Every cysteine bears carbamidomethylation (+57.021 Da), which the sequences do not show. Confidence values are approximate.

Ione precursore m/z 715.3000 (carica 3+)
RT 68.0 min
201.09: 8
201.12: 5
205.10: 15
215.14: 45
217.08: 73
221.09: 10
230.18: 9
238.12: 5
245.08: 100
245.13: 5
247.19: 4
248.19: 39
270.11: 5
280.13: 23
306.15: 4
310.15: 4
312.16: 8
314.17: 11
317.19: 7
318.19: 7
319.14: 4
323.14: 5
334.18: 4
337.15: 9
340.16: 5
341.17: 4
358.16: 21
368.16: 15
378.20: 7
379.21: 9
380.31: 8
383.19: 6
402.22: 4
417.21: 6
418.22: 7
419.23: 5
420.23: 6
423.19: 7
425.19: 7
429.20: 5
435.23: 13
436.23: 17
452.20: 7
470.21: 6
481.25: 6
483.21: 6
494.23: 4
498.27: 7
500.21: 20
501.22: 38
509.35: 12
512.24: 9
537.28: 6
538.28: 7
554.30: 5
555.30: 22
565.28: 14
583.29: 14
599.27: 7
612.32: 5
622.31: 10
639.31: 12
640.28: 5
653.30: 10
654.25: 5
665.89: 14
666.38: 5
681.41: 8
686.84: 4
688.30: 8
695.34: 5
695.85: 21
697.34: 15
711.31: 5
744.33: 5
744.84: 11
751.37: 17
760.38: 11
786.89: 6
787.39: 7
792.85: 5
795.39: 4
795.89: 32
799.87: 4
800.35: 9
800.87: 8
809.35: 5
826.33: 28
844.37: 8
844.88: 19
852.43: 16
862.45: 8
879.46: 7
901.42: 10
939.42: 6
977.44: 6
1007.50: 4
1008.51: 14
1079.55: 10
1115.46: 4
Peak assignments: 248.19 [y2]; 380.31 [y3]; 509.35 [y4]; 681.41 [y6]; 977.44 [y8]; 245.08 [b2]; 358.16 [b3]; 429.20 [b4]; 230.18 [y2-H2O]; 879.46 [y8-H3PO4]; 1008.51 [y9-H3PO4]; 1079.55 [y10-H3PO4]; 688.30 [y12-H3PO4²⁺]; 744.84 [y13-H3PO4²⁺]; 809.35 [y14-H3PO4²⁺]; 844.88 [y15-H3PO4²⁺]; 901.42 [y16-H3PO4²⁺]; 653.30 [b6-H2O]; 217.08 [a2]; 314.17 [internal-ELA]
Sequence: DELAELS[+79.9663]EAES[+79.9663]EGDEK[+4.0251]PK[+4.0251]
Confidence in the match: confident
Mods: phosphorylation on S7, phosphorylation on S11, a SILAC label on K16 and a SILAC label on K18 | Elemental formula: C81H124[2H]8N20O43P2 | Monoisotopic mass: 2142.8735 Da | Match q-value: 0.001 | Source protein: Chromodomain-helicase-DNA-binding protein 9 (CHD9, Q3L8U1) | Taxon: Homo sapiens | Observed mass: 2142.878 Da

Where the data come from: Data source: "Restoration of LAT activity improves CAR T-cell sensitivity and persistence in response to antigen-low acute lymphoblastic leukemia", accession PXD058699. Sample: Homo sapiens. The sample: strain: Jurkat (CD22BBz CAR clone) co-incubated with NALM6; material: cells; time: 15 min co-incubation; extract: phosphopeptides (TiO2 and Fe-NTA enrichment); fraction: high pH fraction 6. Digested with trypsin. Mass spectrometer Q Exactive HF-X, fragmentation HCD.